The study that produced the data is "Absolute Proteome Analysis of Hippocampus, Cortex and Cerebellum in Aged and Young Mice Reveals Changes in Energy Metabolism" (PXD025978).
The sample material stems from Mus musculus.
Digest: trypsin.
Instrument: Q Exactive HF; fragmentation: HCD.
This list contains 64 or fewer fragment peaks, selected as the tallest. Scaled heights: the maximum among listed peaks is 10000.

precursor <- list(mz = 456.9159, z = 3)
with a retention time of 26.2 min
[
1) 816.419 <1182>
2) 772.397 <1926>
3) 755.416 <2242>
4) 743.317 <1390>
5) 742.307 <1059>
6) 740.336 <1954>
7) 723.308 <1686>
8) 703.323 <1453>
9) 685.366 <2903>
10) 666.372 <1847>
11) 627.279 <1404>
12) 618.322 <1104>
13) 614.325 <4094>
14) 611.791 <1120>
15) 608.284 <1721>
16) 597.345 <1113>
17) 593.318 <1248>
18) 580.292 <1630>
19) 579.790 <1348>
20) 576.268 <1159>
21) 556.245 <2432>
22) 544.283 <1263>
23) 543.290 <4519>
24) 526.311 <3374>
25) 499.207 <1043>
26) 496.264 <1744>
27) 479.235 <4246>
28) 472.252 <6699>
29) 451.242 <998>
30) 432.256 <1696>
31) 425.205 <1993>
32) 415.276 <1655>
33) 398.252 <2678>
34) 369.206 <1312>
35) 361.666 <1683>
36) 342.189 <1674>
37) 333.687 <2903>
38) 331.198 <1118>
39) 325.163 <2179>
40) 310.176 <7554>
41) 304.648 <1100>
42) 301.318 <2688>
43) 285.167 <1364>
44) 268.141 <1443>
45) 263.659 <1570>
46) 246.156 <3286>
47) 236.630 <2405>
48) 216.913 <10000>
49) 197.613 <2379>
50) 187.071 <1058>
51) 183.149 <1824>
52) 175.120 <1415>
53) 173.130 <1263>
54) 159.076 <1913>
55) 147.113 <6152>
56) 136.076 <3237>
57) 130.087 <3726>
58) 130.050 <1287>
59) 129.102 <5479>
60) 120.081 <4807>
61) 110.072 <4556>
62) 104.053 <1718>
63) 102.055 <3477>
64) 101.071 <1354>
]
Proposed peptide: RAGLQASAAAPEAR (99%)
Mods: none
Calculated monoisotopic mass: 1367.7270 Da
Precursor mass error: -0.8 ppm
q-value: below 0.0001
Observed mass: 1367.726 Da
Explained peaks:
[
1) 816.419 <1182> [n/a]
2) 772.397 <1926> [y(8)]
3) 755.416 <2242> [b(8)]
4) 743.317 <1390> [n/a]
5) 742.307 <1059> [n/a]
6) 740.336 <1954> [n/a]
7) 723.308 <1686> [n/a]
8) 703.323 <1453> [n/a]
9) 685.366 <2903> [y(7)]
10) 666.372 <1847> [b(7)-H2O]
11) 627.279 <1404> [n/a]
12) 618.322 <1104> [n/a]
13) 614.325 <4094> [y(6)]
14) 611.791 <1120> [n/a]
15) 608.284 <1721> [n/a]
16) 597.345 <1113> [b(6)]
17) 593.318 <1248> [n/a]
18) 580.292 <1630> [n/a]
19) 579.790 <1348> [n/a]
20) 576.268 <1159> [n/a]
21) 556.245 <2432> [n/a]
22) 544.283 <1263> [n/a]
23) 543.290 <4519> [y(5)]
24) 526.311 <3374> [b(5)]
25) 499.207 <1043> [n/a]
26) 496.264 <1744> [n/a]
27) 479.235 <4246> [n/a]
28) 472.252 <6699> [y(4)]
29) 451.242 <998> [prec-NH3 3+]
30) 432.256 <1696> [n/a]
31) 425.205 <1993> [n/a]
32) 415.276 <1655> [n/a]
33) 398.252 <2678> [b(4)]
34) 369.206 <1312> [b(8)-H2O 2+]
35) 361.666 <1683> [n/a]
36) 342.189 <1674> [n/a]
37) 333.687 <2903> [b(7)-H2O 2+]
38) 331.198 <1118> [n/a]
39) 325.163 <2179> [n/a]
40) 310.176 <7554> [n/a]
41) 304.648 <1100> [n/a]
42) 301.318 <2688> [n/a]
43) 285.167 <1364> [b(3)]
44) 268.141 <1443> [b(3)-NH3]
45) 263.659 <1570> [b(5) 2+]
46) 246.156 <3286> [y(2)]
47) 236.630 <2405> [y(4) 2+]
48) 216.913 <10000> [n/a]
49) 197.613 <2379> [n/a]
50) 187.071 <1058> [n/a]
51) 183.149 <1824> [n/a]
52) 175.120 <1415> [y(1)]
53) 173.130 <1263> [n/a]
54) 159.076 <1913> [n/a]
55) 147.113 <6152> [n/a]
56) 136.076 <3237> [n/a]
57) 130.087 <3726> [n/a]
58) 130.050 <1287> [n/a]
59) 129.102 <5479> [n/a]
60) 120.081 <4807> [n/a]
61) 110.072 <4556> [n/a]
62) 104.053 <1718> [n/a]
63) 102.055 <3477> [immonium E]
64) 101.071 <1354> [immonium Q]
]
Probably mixed in: QRGPGEDAMDYK (3+, m/z 456.21): y(1) 147.113, y(2) 310.176, b(3) 342.189, y(3) 425.205, b(5) 496.264, y(4) 556.245, y(5) 627.279, b(7) 740.336, y(6) 742.307